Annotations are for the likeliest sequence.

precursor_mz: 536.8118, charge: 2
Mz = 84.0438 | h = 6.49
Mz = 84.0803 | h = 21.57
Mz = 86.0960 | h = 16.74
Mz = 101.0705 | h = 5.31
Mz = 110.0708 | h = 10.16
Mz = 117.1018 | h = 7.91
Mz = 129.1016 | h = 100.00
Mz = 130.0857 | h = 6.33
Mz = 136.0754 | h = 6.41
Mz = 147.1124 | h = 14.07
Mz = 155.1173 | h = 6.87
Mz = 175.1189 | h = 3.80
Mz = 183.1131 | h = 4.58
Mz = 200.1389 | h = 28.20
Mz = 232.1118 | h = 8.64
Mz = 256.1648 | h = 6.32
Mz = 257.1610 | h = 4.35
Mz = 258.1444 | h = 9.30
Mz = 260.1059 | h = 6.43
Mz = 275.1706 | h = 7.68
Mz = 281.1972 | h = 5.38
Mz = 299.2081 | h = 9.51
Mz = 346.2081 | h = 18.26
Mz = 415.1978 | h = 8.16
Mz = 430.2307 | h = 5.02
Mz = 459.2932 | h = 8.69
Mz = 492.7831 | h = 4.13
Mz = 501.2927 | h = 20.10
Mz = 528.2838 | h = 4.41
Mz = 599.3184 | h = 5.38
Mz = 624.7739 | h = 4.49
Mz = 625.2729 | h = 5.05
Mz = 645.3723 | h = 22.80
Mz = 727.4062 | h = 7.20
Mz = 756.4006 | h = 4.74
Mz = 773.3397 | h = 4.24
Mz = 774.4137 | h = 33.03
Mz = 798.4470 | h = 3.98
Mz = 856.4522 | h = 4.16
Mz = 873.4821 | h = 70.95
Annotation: {"147.11": "y1", "275.17": "y2", "346.21": "y3", "459.29": "y4", "645.37": "y5", "774.41": "y6", "873.48": "y7", "501.29": "y8++", "200.14": "b2", "299.21": "b3", "727.41": "b6", "798.45": "b7", "129.10": "y1-H2O", "130.09": "y1-NH3", "257.16": "y2-H2O", "258.14": "y2-NH3", "756.40": "y6-H2O", "856.45": "y7-NH3", "492.78": "y8-NH3++", "183.11": "b2-NH3", "281.20": "b3-H2O", "415.20": "internal-VEW", "528.28": "internal-VEWL", "84.04": "imm. E-H2O", "84.08": "imm. K-NH3", "86.10": "imm. L/I", "101.07": "imm. Q"}
Interpretation: AKVEWLAQK
Estimated probability: 99%
Modifications: none | Chemical formula: C50H81N13O13 | Bonds covered: 8 of 8 | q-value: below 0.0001 | Protein's organism: Toxoplasma gondii | Stretches of unproven order: none

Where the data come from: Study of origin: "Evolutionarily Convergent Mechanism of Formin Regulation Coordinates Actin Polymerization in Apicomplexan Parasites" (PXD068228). The specimen is from Toxoplasma gondii ME49. Recorded for this sample: strain: ME49; extract: in-gel tryptic digest. The digest was prepared with trypsin. Measured on Orbitrap Eclipse.